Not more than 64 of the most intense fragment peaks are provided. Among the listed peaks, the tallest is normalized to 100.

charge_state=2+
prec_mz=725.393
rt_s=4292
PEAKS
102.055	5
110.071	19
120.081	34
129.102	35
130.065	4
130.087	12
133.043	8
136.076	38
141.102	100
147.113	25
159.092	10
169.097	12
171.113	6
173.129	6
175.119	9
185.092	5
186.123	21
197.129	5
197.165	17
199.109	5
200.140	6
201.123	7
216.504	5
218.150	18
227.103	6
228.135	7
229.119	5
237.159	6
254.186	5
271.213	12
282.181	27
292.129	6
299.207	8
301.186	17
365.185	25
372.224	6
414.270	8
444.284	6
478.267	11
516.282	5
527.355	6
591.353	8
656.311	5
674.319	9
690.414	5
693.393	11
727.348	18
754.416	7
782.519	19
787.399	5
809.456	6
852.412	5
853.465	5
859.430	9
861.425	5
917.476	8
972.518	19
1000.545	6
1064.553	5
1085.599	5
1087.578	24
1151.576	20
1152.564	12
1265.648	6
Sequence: K(cam)LSFYYLIM(ox)AK (60%); or (cam)-KLSFYYLIM(ox)AK (30%)
Source protein: Alpha-2-macroglobulin (A2M, P01023)
Marked peaks (best match): 120.08 [immonium F]; 129.10 [y1-18]; 130.09 [y1-17]; 136.08 [immonium Y]; 147.11 [y1]; 200.14 [y2-18]; 201.12 [y2-17]; 218.15 [y2]; 271.21 [a2]; 282.18 [b2-17]; 299.21 [b2]; 301.19 [y3-64]; 365.19 [y3]; 414.27 [y4-64]; 478.27 [y4]; 516.28 [b4-17]; 527.36 [y5-64]; 591.35 [y5]; 690.41 [y6-64]; 693.39 [parent-64(2+)]; 754.42 [y6]; 859.43 [b6]; 917.48 [y7]; 972.52 [b7]; 1000.55 [y8-64]; 1064.55 [y8]; 1085.60 [b8]; 1087.58 [y9-64]; 1151.58 [y9]

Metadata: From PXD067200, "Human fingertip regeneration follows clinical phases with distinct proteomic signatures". The sample was prepared from Homo sapiens. Conditions of this sample: material: wound fluid; clinical group: fingertip amputation wound; treatment: silicone finger cap. Protease used: trypsin. Run on Q Exactive HF.